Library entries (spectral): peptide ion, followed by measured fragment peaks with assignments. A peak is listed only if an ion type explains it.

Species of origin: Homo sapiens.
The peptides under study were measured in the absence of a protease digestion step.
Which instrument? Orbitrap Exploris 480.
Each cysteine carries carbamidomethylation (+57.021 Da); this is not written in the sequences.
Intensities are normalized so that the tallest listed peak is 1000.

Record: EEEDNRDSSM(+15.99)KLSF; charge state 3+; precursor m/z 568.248
{102.0552, 954} <a1>
{120.0810, 1000} <F immonium>
{166.0865, 888} <y1>
{201.1234, 175} <int LS>
{231.0982, 440} <a2>
{241.0823, 933} <b2-H2O>
{253.1187, 445} <y2>
{259.0950, 164} <b2>
{494.3012, 159} <y4>
{543.7691, 150} <y9²⁺>
{600.7878, 546} <y10²⁺>
{626.3013, 249} <y11-CH4SO²⁺>
{641.3314, 183} <y5>
{649.2888, 160} <y11-H2O²⁺>
{658.3018, 814} <y11²⁺>
{690.8224, 293} <y12-CH4SO²⁺>
{713.8181, 433} <y12-H2O²⁺>
{714.3076, 285} <y12-NH3²⁺>
{716.8113, 162} <b12-H2O²⁺>
{722.8247, 909} <y12²⁺>
{728.3588, 304} <y6>
{760.3264, 258} <b13-H2O²⁺>
{760.8171, 131} <b13-NH3²⁺>
{787.3420, 130} <y13²⁺>
{870.3234, 133} <b7-H2O>
{1191.4332, 118} <b10-H2O>
Reliability: confident, 99%

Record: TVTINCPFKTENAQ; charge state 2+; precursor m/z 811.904
{101.0713, 128} <Q immonium>
{102.0554, 152} <E immonium>
{130.0503, 322} <y1-NH3>
{147.0768, 926} <y1>
{173.1289, 750} <a2>
{187.1446, 243} <int TI-CO>
{201.0880, 268} <y2-NH3>
{201.1237, 571} <b2>
{215.1394, 118} <int TI>
{218.1142, 424} <y2>
{275.0821, 123} <int NC>
{284.1613, 407} <b3-H2O>
{302.1720, 513} <b3>
{329.1833, 159} <int TIN>
{332.1563, 127} <y3>
{373.2239, 141} <int PFK>
{397.2458, 251} <b4-H2O>
{489.2143, 92} <int TINC>
{511.2887, 89} <b5-H2O>
{529.2980, 108} <b5>
{671.3248, 101} <b6-H2O>
{672.3082, 99} <b6-NH3>
{689.3336, 253} <b6>
{703.3407, 95} <b12²⁺>
{711.8383, 87} <y12²⁺>
{717.3553, 103} <int PFKTEN>
{730.3464, 89} <b13-NH3²⁺>
{738.8683, 138} <b13²⁺>
{802.8878, 83} <parent-H2O²⁺>
{803.3865, 143} <parent-NH3²⁺>
{916.4536, 78} <y8-H2O>
{917.4358, 255} <y8-NH3>
{934.4647, 1000} <y8>
{1077.4802, 119} <y9-NH3>
{1094.4960, 438} <y9>
{1162.5808, 89} <b10>
{1191.5284, 177} <y10-NH3>
{1208.5426, 777} <y10>
{1291.6414, 192} <b11>
{1321.6196, 176} <y11>
{1405.6801, 271} <b12>
{1422.6774, 244} <y12>
{1476.7216, 172} <b13>
Reliability: probable, 90%